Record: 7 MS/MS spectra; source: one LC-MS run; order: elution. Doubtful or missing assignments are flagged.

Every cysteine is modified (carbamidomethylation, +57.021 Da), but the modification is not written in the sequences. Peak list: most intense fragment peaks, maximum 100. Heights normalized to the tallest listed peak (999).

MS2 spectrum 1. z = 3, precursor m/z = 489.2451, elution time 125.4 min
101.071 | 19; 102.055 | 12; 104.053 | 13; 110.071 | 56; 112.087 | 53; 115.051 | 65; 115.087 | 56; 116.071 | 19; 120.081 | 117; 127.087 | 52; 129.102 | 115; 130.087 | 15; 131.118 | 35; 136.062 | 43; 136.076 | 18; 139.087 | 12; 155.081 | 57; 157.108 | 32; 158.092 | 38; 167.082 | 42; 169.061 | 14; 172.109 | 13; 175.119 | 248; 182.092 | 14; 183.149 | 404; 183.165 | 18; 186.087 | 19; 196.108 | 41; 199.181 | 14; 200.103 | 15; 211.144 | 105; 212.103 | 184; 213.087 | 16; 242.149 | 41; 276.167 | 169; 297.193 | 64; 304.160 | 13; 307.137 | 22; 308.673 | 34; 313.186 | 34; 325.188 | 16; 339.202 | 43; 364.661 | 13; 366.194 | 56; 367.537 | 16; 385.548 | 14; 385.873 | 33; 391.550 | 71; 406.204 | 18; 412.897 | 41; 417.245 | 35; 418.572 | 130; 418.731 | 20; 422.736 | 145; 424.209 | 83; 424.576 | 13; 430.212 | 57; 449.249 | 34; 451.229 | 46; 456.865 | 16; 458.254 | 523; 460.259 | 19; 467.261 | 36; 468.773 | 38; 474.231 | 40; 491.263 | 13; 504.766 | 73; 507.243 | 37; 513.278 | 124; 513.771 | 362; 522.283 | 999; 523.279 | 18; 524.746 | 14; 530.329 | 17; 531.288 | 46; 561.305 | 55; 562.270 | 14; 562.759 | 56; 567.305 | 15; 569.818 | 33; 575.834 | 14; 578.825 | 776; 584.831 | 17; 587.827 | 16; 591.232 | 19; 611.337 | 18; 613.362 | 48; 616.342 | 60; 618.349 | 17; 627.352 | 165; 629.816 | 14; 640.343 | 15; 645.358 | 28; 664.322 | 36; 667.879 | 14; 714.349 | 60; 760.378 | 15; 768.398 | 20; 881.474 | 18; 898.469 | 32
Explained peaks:
y1: 175.12
y2: 276.17
y5++: 364.66
y8++: 507.24
y11+++: 451.23
b2: 115.05
b3: 212.10
b4: 325.19
y1-H2O: 157.11
y1-NH3: 158.09
y4-H3PO4: 474.23
y6-H3PO4++: 366.19
y7-H3PO4++: 422.74
y8-H3PO4++: 458.25
y9-H3PO4++: 522.28
y9-H2O++: 562.27
y9-NH3++: 562.76
y10-H3PO4++: 578.83
y11-H3PO4++: 627.35
a4: 297.19
GP-CO internal: 127.09
GP internal: 155.08
QA-CO internal: 172.11
PL-CO internal: 183.15
QA internal: 200.10
PL internal: 211.14
LQ internal: 242.15
LQA internal: 313.19
PLQ internal: 339.20
Q immonium: 101.07
E immonium: 102.06
R-NH3 immonium: 112.09
Match: GGPLQALTRES(+79.97)TR
Match confidence: 0.90
Close rivals: GGPLQALT(+79.97)RESTR, probability 0.05
Positional isomers that this scan does not fully resolve.
Molecular formula: C57H101N20O23P
Precursor mass error: +3.3 ppm

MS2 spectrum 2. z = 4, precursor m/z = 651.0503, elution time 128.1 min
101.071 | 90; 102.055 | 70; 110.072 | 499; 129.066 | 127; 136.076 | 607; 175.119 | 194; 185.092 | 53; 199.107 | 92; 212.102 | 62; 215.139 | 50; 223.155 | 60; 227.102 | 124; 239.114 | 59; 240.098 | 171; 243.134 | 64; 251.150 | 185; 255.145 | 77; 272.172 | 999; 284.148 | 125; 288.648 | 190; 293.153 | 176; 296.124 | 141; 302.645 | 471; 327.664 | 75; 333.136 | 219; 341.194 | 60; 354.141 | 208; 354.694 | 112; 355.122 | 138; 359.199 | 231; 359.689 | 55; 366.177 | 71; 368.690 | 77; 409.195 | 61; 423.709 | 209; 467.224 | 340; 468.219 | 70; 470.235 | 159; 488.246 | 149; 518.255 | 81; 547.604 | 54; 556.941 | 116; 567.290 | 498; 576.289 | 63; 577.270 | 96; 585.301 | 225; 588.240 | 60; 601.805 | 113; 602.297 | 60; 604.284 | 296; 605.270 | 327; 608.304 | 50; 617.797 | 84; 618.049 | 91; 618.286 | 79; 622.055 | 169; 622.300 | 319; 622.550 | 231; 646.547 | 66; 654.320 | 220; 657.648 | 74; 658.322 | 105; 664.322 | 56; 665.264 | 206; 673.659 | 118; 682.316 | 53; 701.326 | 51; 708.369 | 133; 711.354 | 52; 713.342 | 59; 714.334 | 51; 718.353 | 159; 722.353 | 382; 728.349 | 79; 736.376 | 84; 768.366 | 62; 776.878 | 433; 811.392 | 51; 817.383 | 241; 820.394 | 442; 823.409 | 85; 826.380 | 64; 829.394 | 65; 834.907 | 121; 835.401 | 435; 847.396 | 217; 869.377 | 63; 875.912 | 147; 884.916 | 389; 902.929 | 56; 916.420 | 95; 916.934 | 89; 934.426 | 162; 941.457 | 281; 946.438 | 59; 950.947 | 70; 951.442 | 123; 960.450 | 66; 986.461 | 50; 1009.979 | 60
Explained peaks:
y1: 175.12
y2: 272.17
y5: 665.26
y5++: 333.14
y14++: 869.38
y2-NH3: 255.15
y3-H3PO4: 341.19
y4-H3PO4: 470.24
y5-H3PO4: 567.29
y5-H3PO4++: 284.15
y6-H3PO4: 654.32
y6-H3PO4++: 327.66
y7-H3PO4: 817.38
y7-H3PO4++: 409.20
y11-H3PO4++: 664.32
y12-H3PO4++: 728.35
y13-H3PO4++: 776.88
y14-H3PO4++: 820.39
y15-H3PO4++: 884.92
y16-H3PO4++: 941.46
y17-H3PO4++: 1009.98
b2-H2O: 239.11
b2-NH3: 240.10
b3-H2O: 354.14
b3-NH3: 355.12
b4-H2O: 467.22
b5-H2O: 604.28
b5-NH3: 605.27
b5-H2O++: 302.65
b6-NH3: 718.35
b7-NH3: 847.40
b7-H2O++: 423.71
b8-NH3: 934.43
b11-NH3++: 658.32
b12-NH3++: 722.35
b14-H2O++: 834.91
b14-NH3++: 835.40
b15-NH3++: 916.93
b16-NH3++: 960.45
a1: 101.07
parent-H2O++++: 646.55
SP internal: 185.09
PE-CO internal: 199.11
LE-CO internal: 215.14
LH-CO internal: 223.16
PE internal: 227.10
LE internal: 243.13
LH internal: 251.15
DLH internal: 366.18
PQRQPE internal: 736.38
E immonium: 102.06
H immonium: 110.07
Y immonium: 136.08
Match: QQDLHLESPQRQPEYSPES(+79.97)PR
Match confidence: 0.85
Close rivals: QQDLHLESPQRQPEYS(+79.97)PESPR, probability 0.15
Positional isomers that this scan does not fully resolve.
Molecular formula: C107H166N33O41P
Precursor mass error: +2.5 ppm

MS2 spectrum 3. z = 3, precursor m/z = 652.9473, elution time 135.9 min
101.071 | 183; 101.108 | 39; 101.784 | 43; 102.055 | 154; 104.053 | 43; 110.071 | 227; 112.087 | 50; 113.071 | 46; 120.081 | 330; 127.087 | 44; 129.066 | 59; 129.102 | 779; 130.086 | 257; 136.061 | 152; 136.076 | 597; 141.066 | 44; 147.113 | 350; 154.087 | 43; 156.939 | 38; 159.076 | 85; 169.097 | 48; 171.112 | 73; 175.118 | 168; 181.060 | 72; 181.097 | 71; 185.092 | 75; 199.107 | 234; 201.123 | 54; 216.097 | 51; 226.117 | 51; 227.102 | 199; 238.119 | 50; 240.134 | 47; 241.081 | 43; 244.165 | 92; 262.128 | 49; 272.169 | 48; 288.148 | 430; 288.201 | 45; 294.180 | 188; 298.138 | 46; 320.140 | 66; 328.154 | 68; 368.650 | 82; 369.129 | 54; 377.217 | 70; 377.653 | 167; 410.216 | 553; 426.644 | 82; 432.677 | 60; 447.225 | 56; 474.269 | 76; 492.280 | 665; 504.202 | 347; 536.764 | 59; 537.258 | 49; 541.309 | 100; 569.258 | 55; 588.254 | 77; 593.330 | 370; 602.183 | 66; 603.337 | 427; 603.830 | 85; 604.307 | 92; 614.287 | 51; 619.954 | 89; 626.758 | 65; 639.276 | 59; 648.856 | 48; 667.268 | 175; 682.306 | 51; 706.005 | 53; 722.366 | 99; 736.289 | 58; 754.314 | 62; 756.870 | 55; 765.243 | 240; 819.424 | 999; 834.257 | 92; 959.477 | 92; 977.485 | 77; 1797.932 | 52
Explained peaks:
y1: 147.11
y2: 294.18
y4: 492.28
y5: 593.33
y6: 722.37
y7: 819.42
y7++: 410.22
y9: 977.49
b2: 288.15
b4: 602.18
b5: 765.24
b6++: 426.64
y1-H2O: 129.10
y1-NH3: 130.09
y3-H2O: 377.22
y4-H2O: 474.27
y9-H2O: 959.48
b4-H3PO4: 504.20
b5-H3PO4: 667.27
b6-H2O: 834.26
b6-H3PO4++: 377.65
GT-H2O internal: 141.07
GT internal: 159.08
TP-CO internal: 171.11
TP-H2O internal: 181.10
TP internal: 199.11
SQ internal: 216.10
PE internal: 227.10
TPTF internal: 447.23
Q immonium: 101.07
K immonium: 101.11
E immonium: 102.06
M immonium: 104.05
R-NH3 immonium: 112.09
F immonium: 120.08
Y immonium: 136.08
Match: RMS(+79.97)M(+15.99)YSQGTPETPTFK
Match confidence: 0.80
Close rivals: RM(+15.99)S(+79.97)MYSQGTPETPTFK, probability 0.15
Positional isomers that this scan does not fully resolve.

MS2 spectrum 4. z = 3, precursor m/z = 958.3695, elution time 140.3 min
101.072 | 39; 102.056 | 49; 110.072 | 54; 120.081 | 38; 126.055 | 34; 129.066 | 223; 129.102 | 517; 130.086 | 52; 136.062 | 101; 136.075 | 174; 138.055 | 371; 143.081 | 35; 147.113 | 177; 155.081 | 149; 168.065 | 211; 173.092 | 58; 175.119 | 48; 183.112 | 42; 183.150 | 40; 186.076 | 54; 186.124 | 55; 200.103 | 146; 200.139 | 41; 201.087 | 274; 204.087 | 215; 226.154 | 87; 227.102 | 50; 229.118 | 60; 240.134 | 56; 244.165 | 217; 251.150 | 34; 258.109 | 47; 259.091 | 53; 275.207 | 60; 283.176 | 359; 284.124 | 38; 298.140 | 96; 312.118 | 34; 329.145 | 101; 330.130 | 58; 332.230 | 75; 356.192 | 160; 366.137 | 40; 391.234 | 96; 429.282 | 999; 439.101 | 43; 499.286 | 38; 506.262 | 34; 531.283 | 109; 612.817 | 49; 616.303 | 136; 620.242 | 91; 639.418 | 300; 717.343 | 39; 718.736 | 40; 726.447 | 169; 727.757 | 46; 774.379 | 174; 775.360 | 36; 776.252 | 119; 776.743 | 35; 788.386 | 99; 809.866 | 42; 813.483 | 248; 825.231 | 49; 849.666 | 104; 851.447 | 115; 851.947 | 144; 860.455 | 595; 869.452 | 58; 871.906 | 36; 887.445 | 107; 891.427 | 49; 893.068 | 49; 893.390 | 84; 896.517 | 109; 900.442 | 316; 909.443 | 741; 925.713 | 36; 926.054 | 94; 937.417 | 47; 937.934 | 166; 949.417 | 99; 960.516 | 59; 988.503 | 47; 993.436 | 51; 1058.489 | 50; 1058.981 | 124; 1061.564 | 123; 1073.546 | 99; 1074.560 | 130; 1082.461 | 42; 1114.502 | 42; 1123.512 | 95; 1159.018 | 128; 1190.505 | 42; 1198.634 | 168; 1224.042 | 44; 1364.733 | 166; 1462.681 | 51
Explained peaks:
y1: 147.11
y2: 275.21
y3: 332.23
y4: 429.28
y6: 639.42
y7: 726.45
y8: 813.48
y9: 960.52
y10: 1061.56
y10++: 531.28
y11++: 612.82
b2: 229.12
b13++: 825.23
y1-H2O: 129.10
y1-NH3: 130.09
y9-CH4SO: 896.52
y10-CH4SO++: 499.29
y19-H3PO4++: 1082.46
y21-H3PO4++: 1190.51
b3-H3PO4: 298.14
b12-H3PO4++: 718.74
b13-H3PO4++: 776.25
parent-H3PO4+++: 925.71
PGK internal: 283.18
E immonium: 102.06
H immonium: 110.07
Y immonium: 136.08
parent-H3PO4+++ M+1: 926.05
Match: LDS(+79.97)SEMDHS(+79.97)ENEDYTM(+15.99)SSPLPGKK
Match confidence: 0.70
Close rivals: LDS(+79.97)S(+79.97)EMDHSENEDYTM(+15.99)SSPLPGKK, probability 0.20; LDSS(+79.97)EMDHS(+79.97)ENEDYTM(+15.99)SSPLPGKK, probability 0.05
Positional isomers that this scan does not fully resolve.

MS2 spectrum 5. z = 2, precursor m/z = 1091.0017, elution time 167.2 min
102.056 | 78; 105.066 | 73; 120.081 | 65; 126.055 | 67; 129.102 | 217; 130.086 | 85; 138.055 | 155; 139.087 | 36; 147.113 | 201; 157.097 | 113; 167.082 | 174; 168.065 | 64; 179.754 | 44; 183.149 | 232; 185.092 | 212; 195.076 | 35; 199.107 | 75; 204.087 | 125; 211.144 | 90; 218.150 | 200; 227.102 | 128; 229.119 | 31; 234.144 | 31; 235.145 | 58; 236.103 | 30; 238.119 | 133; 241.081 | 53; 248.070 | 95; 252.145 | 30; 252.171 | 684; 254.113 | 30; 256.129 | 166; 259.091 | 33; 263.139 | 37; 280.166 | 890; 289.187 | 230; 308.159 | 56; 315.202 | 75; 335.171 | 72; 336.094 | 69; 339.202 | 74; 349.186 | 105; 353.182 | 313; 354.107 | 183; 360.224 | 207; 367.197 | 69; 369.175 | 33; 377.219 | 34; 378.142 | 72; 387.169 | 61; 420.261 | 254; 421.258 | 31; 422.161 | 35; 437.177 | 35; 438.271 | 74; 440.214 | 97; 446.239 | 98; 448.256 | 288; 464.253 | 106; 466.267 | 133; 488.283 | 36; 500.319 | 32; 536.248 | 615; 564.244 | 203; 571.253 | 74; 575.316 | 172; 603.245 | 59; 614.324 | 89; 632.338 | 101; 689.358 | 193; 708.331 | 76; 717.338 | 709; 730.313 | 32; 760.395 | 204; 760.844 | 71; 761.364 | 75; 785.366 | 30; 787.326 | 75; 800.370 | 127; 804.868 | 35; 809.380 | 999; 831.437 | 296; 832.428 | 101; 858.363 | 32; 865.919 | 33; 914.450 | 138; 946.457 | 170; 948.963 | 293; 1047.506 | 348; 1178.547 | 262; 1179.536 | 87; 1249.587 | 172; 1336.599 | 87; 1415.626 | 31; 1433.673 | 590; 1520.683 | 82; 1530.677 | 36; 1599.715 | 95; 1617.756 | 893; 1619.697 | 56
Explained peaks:
y1: 147.11
y2: 218.15
y3: 289.19
y4: 360.22
y5: 488.28
y6: 575.32
y7: 689.36
y8: 760.40
y9: 831.44
y10: 946.46
y11: 1047.51
y12: 1178.55
y13: 1249.59
y15: 1433.67
y15++: 717.34
y17: 1617.76
y17++: 809.38
y18++: 865.92
y19++: 914.45
b3: 354.11
b5: 564.24
y1-H2O: 129.10
y1-NH3: 130.09
y15-H2O++: 708.33
y17-H2O++: 800.37
y20-H3PO4++: 948.96
b3-H3PO4: 256.13
b3-H2O: 336.09
b4-H3PO4: 353.18
b5-H3PO4: 466.27
b7-H2O: 730.31
a5: 536.25
PS-CO internal: 157.10
PS-H2O internal: 167.08
PL-CO internal: 183.15
PS internal: 185.09
PL internal: 211.14
PSPS internal: 369.18
S(+79.97)PL internal: 378.14
PSAM internal: 387.17
PSPSA internal: 440.21
PSPSAM internal: 571.25
PSAMTD internal: 603.25
Match: VSS(+79.97)PLPSPSAMTDAANSQAAAK
Match confidence: 0.95
Molecular formula: C87H146N25O36PS
Precursor mass error: +3.1 ppm

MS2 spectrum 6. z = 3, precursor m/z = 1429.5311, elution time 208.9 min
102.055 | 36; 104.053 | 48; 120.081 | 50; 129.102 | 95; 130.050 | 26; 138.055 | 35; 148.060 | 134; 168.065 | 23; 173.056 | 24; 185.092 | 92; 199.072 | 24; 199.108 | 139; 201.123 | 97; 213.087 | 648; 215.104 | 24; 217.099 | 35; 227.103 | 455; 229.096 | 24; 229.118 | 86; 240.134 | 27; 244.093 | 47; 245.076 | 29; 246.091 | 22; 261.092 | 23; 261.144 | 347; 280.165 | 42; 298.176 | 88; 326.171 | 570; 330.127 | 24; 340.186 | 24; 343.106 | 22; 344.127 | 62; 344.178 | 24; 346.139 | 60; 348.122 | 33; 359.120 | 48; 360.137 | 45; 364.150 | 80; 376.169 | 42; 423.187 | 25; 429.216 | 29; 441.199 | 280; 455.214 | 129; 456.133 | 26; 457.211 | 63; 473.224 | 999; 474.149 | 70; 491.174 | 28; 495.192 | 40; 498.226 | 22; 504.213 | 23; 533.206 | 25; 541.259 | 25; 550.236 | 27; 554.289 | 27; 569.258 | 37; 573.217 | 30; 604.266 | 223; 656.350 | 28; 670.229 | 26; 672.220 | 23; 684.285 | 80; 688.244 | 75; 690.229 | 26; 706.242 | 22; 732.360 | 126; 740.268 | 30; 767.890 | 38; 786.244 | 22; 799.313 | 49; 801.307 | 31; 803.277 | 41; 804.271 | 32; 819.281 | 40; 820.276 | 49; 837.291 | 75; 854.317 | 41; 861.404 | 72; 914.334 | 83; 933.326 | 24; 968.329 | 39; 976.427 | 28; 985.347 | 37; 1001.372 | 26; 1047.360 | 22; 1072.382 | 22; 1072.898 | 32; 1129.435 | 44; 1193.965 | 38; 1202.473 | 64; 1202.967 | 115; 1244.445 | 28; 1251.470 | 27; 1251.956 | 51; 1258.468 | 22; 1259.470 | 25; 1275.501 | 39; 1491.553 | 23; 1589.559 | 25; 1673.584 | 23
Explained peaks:
y1: 148.06
y2: 261.14
y3: 376.17
y4: 473.22
y5: 604.27
y6: 732.36
y7: 861.40
y8: 976.43
y10: 1258.47
y22++: 1251.47
b3: 364.15
b4: 495.19
b6: 740.27
b7: 854.32
b8: 985.35
y1-H2O: 130.05
y4-H2O: 455.21
y11-H3PO4: 1275.50
y22-H3PO4++: 1202.47
b2-H2O: 217.10
b3-H2O: 346.14
b7-NH3: 837.29
b8-NH3: 968.33
DGA internal: 244.09
MGG internal: 246.09
DLP internal: 326.17
DVD internal: 330.13
LPE internal: 340.19
MPD internal: 344.13
SEM internal: 348.12
GGDE internal: 359.12
PEVD internal: 441.20
MPDL internal: 457.21
MMNN internal: 491.17
DEKM internal: 504.21
PEVDGA internal: 569.26
E immonium: 102.06
M immonium: 104.05
F immonium: 120.08
y22-H3PO4++ M+1: 1202.97
y10 M+1: 1259.47
Match: FSEMMNNMGGDEDVDLPEVDGADDDSQDS(+79.97)DDEKMPDLE
Match confidence: 0.85
Molecular formula: C167H253N42O80PS4
Precursor mass error: +1.7 ppm

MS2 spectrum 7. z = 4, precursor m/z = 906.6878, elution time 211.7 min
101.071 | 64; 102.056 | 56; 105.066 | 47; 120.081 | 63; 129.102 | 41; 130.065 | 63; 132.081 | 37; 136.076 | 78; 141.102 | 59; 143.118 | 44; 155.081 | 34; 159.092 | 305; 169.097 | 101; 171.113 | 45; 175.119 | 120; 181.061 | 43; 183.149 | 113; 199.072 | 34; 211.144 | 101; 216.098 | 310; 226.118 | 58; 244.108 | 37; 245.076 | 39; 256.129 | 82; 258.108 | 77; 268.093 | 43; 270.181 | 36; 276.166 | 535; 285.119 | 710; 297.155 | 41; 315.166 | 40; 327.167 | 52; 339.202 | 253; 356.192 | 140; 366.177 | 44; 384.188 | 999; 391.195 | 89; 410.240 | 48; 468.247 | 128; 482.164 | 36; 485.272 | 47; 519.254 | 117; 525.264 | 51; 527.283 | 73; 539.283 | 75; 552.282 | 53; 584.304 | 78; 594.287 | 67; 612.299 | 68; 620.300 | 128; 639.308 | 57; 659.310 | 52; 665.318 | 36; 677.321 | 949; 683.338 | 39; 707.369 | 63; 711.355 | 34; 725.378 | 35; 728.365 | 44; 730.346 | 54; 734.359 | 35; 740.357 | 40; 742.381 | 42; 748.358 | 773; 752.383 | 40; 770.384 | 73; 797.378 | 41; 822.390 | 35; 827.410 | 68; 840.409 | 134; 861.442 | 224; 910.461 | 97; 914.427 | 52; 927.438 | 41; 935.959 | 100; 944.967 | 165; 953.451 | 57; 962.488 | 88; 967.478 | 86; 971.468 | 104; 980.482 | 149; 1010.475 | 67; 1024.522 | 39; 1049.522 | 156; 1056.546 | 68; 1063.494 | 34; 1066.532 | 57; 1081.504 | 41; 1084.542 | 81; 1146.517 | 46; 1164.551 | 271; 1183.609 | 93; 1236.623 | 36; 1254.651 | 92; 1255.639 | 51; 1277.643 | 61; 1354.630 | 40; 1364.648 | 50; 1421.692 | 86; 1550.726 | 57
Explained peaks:
y1: 175.12
y2: 276.17
y3: 391.20
y4: 519.25
y5: 620.30
y6: 677.32
y7: 748.36
y8: 861.44
y9: 962.49
y10: 1049.52
y10++: 525.26
y11: 1164.55
y12: 1277.64
y14: 1421.69
y14++: 711.36
y15: 1550.73
y18++: 944.97
y19++: 980.48
b2: 216.10
b4: 482.16
y6-H2O: 659.31
y7-H2O: 730.35
y18-H2O++: 935.96
y19-H2O++: 971.47
b2-NH3: 199.07
b3-H3PO4: 285.12
b4-H3PO4: 384.19
b6-H3PO4: 552.28
b8-H3PO4: 740.36
b9-H3PO4: 797.38
b10-H3PO4: 910.46
b11-H3PO4: 967.48
b15-H3PO4: 1354.63
PA-CO internal: 141.10
GL-CO internal: 143.12
PA internal: 169.10
GL internal: 171.11
PL-CO internal: 183.15
PL internal: 211.14
GW internal: 244.11
PAS internal: 256.13
QE internal: 258.11
GLV internal: 270.18
GSGL internal: 315.17
PLQ internal: 339.20
APLQ internal: 410.24
PLQE internal: 468.25
PASTGL internal: 527.28
PLQEGS internal: 612.30
Q immonium: 101.07
E immonium: 102.06
W immonium: 159.09
Match: SQS(+79.97)VPASTGLGWGSGLVAPLQEGSIDSTLAGTQDTR
Match confidence: 0.90
Molecular formula: C150H244N43O59P
Precursor mass error: +1.9 ppm

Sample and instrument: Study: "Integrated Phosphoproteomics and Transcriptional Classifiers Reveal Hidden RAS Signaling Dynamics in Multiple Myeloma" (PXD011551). Sample organism: Homo sapiens. Cells lysed in guanidine HCl, trypsin digested, desalted on C18, phosphopeptides enriched by Fe3+-IMAC; nanoLC 3.5 h gradient on C18, Q Exactive Plus, data-dependent HCD, label-free. Experimental condition: health: multiple myeloma; strain: AMO-1; extract: phosphopeptide enrichment (Fe3+-IMAC). Protease used: trypsin. Fragmentation was carried out by HCD, with Q Exactive Plus as the instrument.